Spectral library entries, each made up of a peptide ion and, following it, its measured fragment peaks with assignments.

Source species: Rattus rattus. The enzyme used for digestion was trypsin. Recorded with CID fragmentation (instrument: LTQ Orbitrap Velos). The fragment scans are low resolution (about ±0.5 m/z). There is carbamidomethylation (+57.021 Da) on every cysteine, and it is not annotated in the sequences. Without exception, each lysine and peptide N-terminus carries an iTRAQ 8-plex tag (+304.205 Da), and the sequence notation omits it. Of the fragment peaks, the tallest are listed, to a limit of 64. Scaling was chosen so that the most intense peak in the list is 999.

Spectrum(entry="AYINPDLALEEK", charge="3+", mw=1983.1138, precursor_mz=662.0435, peak_list=[
    (201.19, 32),
    (219.23, 33),
    (243.21, 29),
    (326.33, 26),
    (376.45, 44, "b1+"),
    (411.93, 37, "y4++"),
    (431.95, 82),
    (450.45, 24),
    (451.42, 365, "y1+"),
    (452.43, 40, "y1+ M+1"),
    (489.97, 73, "b6++"),
    (491.26, 27),
    (524.40, 29),
    (537.40, 22, "b7-H2O++"),
    (539.33, 72, "b2+"),
    (546.45, 466, "b7++"),
    (547.36, 36),
    (562.38, 99, "y2-H2O+"),
    (573.10, 48),
    (579.57, 37),
    (580.42, 525, "y2+"),
    (581.97, 999, "b8++"),
    (582.89, 55),
    (603.42, 30),
    (604.51, 30),
    (610.10, 45, "y8++"),
    (624.60, 29),
    (634.57, 31, "b3-H2O+"),
    (673.46, 25),
    (691.50, 93, "y3-H2O+"),
    (692.51, 26),
    (694.80, 25),
    (703.16, 197, "b10++"),
    (708.44, 29),
    (709.51, 528, "y3+"),
    (710.51, 121, "y3+ M+1"),
    (735.43, 22),
    (750.58, 21),
    (766.56, 194, "b4+"),
    (767.62, 92),
    (768.54, 31),
    (781.77, 26),
    (786.62, 22),
    (804.68, 27),
    (822.59, 161, "y4+"),
    (823.64, 59, "y4+ M+1"),
    (840.77, 247),
    (841.61, 32),
    (866.70, 30),
    (881.84, 41),
    (882.85, 100),
    (883.58, 122),
    (884.20, 115),
    (893.67, 67, "y5+"),
    (894.71, 24, "y5+ M+1"),
    (978.62, 148, "b6+"),
    (979.66, 47, "b6+ M+1"),
    (1005.89, 35),
    (1091.69, 87, "b7+"),
    (1092.75, 51, "b7+ M+1"),
    (1162.73, 217, "b8+"),
    (1163.69, 118, "b8+ M+1"),
    (1275.75, 56, "b9+"),
    (1276.76, 44, "b9+ M+1")
])
Confidence: 99%